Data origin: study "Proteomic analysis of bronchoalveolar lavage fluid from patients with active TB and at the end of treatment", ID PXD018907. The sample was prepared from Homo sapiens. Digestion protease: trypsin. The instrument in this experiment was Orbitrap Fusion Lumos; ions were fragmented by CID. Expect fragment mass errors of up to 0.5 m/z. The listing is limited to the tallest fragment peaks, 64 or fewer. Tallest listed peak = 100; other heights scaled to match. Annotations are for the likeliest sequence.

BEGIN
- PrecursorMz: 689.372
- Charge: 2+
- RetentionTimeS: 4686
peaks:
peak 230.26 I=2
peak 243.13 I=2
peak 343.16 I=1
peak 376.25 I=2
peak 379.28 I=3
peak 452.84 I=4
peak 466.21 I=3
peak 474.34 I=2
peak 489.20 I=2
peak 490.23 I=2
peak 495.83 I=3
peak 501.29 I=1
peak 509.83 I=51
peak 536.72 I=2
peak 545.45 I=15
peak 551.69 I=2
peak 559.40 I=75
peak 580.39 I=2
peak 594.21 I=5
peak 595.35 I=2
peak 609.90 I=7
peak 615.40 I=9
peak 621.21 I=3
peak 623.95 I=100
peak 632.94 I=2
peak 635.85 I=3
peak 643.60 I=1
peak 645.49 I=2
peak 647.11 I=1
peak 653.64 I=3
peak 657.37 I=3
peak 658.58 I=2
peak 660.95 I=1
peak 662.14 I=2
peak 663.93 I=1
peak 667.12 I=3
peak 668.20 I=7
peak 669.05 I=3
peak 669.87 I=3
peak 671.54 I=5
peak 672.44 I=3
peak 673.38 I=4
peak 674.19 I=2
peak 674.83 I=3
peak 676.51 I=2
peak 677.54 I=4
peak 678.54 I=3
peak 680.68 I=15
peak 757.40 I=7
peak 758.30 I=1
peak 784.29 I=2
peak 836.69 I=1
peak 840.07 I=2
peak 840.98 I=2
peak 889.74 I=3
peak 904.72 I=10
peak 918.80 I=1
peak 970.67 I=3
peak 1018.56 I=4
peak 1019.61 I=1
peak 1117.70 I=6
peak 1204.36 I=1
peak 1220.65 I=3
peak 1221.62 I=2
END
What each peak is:
621.21  y5+
466.21  b2+
594.21  b3+
757.40  b4+
904.72  b5+
1018.56  b6+
509.83  b6++
1117.70  b7+
559.40  b7++
623.95  b8++
243.13  y2-H2O+
680.68  p-H2O++
595.35  b3+ isotope
758.30  b4+ isotope
1019.61  b6+ isotope
Proposed sequence: (+229.16)-VHQYFNVEL
Estimated probability: 99%
Modified residues: a TMT 6/10/11-plex tag on the N-terminus
Molecular formula: C62[13C]4H97N14[15N]O17
Intensity explained: 67%
Protein's organism: Homo sapiens
Measured neutral mass: 1376.729 Da
Termini: one end was not made by the enzyme
Residues whose order the peaks leave open: V1-H2